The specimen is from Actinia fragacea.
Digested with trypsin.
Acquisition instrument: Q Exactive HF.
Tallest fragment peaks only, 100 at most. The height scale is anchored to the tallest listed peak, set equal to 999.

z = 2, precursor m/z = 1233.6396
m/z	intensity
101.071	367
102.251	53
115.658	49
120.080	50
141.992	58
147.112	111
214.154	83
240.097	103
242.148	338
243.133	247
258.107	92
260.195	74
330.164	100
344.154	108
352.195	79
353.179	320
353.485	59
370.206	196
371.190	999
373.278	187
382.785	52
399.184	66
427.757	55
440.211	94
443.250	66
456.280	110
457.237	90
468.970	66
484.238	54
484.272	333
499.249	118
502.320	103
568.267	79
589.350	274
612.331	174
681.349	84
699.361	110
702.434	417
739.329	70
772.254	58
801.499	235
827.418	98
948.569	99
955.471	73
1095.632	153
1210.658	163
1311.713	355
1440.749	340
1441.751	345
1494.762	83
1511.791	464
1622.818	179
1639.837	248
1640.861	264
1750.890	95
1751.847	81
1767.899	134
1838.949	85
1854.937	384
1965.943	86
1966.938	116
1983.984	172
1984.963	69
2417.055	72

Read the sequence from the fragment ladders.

Since the precursor at m/z 1233.6396 has charge 2+, its neutral mass is 2465.265 Da.

y fragments, read from the C-terminus, starting with one water and one proton (19.018):
y1 147.112: +128.094 = K
y2 260.195: +113.083 = L/I
y3 373.278: +113.083 = L/I
y4 502.320: +129.042 = E
y5 589.350: +87.030 = S
y6 702.434: +113.084 = L/I
y7 801.499: +99.065 = V
y8 948.569: +147.070 = F
y9 1095.632: +147.063 = F
y10 1210.658: +115.026 = D
y11 1311.713: +101.055 = T
y12 1440.749: +129.036 = E
y13 1511.791: +71.042 = A
y14 1639.837: +128.046 = Q
y15 1767.899: +128.062 = Q
y16 1854.937: +87.038 = S
Spacing between the final y ion and MH+: 611.33 = a gap (residues unknown)

For the b series, read from the N-terminus and start from a proton (1.007):
b2 243.133: +242.126 = possibly E + L/I, or K + N (order not shown)
b3 371.190: +128.057 = Q
b4 484.272: +113.082 = L/I
b5 612.331: +128.059 = Q
b6 699.361: +87.030 = S
b7 827.418: +128.057 = Q
b8 955.471: +128.053 = Q

Sequence with mass gaps: <242.126>QLQSQQAETDFFVLSELLK. Leu and Ile weigh the same, so both are written L.

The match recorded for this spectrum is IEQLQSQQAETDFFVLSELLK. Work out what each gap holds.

- IE: calculated 242.127, observed 242.126
Peptide mass: 2465.269 Da (calculated).

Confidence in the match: confident, 99%
Ion assignments:
y1: 147.112
y2: 260.195
y3: 373.278
y4: 502.320
y5: 589.350
y6: 702.434
y7: 801.499
y8: 948.569
y9: 1095.632
y10: 1210.658
y11: 1311.713
y12: 1440.749
y13: 1511.791
y14: 1639.837
y15: 1767.899
y16: 1854.937
b2: 243.133
b3: 371.190
b4: 484.272
b5: 612.331
b6: 699.361
b7: 827.418
b8: 955.471
y13-NH3: 1494.762
y14-NH3: 1622.818
y15-NH3: 1750.890
b3-H2O: 353.179
b6-H2O: 681.349
a4: 456.280
internal QL-CO: 214.154
internal EQ-H2O: 240.097
internal QL: 242.148
internal EQ: 258.107
internal LSE: 330.164
internal QSQ: 344.154
internal QLQ: 370.206
internal QLQS: 457.237
internal EQLQ: 499.249
Imm-Q: 101.071
Imm-F: 120.080
y12 13C: 1441.751